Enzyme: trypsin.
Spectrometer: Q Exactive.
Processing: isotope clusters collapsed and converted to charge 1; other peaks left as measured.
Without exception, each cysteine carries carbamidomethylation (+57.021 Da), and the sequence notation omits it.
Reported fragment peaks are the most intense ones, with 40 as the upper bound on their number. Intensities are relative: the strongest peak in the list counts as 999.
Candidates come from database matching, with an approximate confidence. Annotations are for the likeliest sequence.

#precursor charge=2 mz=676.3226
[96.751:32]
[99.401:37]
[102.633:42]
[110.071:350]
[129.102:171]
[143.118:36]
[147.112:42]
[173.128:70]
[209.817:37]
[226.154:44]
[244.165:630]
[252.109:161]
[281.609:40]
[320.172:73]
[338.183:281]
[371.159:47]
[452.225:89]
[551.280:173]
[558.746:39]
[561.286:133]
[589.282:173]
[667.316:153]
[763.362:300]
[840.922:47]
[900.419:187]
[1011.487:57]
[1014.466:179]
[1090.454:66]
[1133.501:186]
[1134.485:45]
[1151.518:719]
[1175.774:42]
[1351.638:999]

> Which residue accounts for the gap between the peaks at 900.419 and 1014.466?
Peak-to-peak difference 114.047; matches asparagine (N), residue mass 114.043.

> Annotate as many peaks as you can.
1351.638 -> p | 1151.518 -> y10 | 244.165 -> y2 | 110.071 -> H immonium | 763.362 -> y7 | 338.183 -> b3 | 900.419 -> y8 | 1133.501 -> y10-H2O | 1014.466 -> y9 | 589.282 -> b5 | 551.280 -> y5 | 129.102 -> y1-H2O | 252.109 -> int. HN | 667.316 -> p-H2O++ | 561.286 -> a5 | 452.225 -> b4 | 320.172 -> b3-H2O | 173.128 -> a2 | 1134.485 -> y10-NH3 | 226.154 -> y2-H2O | 147.112 -> y1

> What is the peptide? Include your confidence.
SIHNHPDYGSPK
Probability correct: 99%
Close rivals: none